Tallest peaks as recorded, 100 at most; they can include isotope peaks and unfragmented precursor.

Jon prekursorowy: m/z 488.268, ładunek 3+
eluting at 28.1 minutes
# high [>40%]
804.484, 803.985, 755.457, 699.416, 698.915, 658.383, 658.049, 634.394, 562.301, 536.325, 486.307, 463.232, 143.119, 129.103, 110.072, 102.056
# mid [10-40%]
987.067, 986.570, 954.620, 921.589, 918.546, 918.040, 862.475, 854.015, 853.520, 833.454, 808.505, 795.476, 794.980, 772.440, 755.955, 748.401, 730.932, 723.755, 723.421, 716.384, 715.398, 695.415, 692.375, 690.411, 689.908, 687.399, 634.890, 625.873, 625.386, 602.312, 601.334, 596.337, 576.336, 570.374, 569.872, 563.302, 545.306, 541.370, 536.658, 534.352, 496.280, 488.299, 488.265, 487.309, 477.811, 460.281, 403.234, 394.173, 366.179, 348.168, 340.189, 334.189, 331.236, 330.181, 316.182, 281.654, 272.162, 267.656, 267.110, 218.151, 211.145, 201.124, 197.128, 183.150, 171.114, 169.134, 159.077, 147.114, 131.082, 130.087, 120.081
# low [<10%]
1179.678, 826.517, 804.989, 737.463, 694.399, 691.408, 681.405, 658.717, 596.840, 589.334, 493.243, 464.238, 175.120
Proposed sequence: MRVSQLFDPTLR
Reliability: 90%
Alternatives: nothing close
Mods: none; Elemental formula: C64H107N19O18S; Monoisotopic mass: 1461.7762 Da; Protein: Proline--tRNA ligase (proS, A0A8S0WQD2); Species: Acididesulfobacillus acetoxydans
Ion assignments:
m/z 120.081: F immonium
m/z 175.120: y1
m/z 486.307: y4
m/z 487.309: y4 isotope
m/z 601.334: y5
m/z 602.312: b5
m/z 687.399: a6
m/z 715.398: b6
m/z 748.401: y6
Probable second peptide in the scan: TGIPVHEVPLEEALKREPLLAK, charge 5, m/z 488.69; its peaks: y1 147.114, b2 159.077, y2 218.151, b3 272.162, y3 331.236, y7 826.517, b8 833.454, y8 954.620

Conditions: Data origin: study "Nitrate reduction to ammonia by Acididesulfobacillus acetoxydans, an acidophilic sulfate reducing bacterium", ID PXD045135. Material from Acididesulfobacillus acetoxydans was analysed. Sample details: strain: DSM 29876; material: cells; medium: anoxic basal medium with glycerol and yeast extract; time: mid-exponential phase; treatment: nitrate as electron acceptor (20 mM nitrate). Cleavage enzyme: trypsin. Peptides were fragmented with HCD and the spectra were recorded on Orbitrap Exploris 480.